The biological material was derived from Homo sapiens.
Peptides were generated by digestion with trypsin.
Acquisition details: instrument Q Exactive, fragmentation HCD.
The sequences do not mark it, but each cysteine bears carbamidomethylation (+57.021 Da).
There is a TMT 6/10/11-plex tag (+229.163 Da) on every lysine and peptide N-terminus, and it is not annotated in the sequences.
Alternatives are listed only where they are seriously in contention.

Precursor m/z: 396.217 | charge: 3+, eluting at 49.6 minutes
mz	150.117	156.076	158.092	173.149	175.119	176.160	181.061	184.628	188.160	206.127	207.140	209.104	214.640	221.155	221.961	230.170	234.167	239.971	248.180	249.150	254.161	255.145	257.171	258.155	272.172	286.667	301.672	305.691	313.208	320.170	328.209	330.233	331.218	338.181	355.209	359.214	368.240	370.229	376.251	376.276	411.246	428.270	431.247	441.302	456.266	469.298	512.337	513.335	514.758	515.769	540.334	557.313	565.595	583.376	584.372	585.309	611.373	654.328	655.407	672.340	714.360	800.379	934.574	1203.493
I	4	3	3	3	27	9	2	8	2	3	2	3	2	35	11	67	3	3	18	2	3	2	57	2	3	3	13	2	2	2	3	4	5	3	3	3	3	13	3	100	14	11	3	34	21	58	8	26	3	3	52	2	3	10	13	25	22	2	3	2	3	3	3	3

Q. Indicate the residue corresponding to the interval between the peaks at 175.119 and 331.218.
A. Observed 156.099, residue mass 156.101, matched to arginine (R).

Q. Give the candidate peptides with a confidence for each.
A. PEESSPRR - 0.99

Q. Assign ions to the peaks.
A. y1+ at 175.119, y2+ at 331.218, y3+ at 428.270, y3++ at 214.640, y4++ at 258.155, y5++ at 301.672, b2+ at 456.266, b3+ at 585.309, b4+ at 672.340, y1-NH3+ at 158.092, y2-H2O+ at 313.208, y3-NH3+ at 411.246, y3-NH3++ at 206.127, y4-H2O++ at 249.150, b4-H2O+ at 654.328, a3+ at 557.313, cleaved tag at 230.170

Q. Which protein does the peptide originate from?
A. Monoglyceride lipase (MGLL, Q99685), residues 2 to 9.

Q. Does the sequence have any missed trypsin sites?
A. 1: after R7.

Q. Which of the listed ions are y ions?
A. y1, y2, y3, y4 and y5.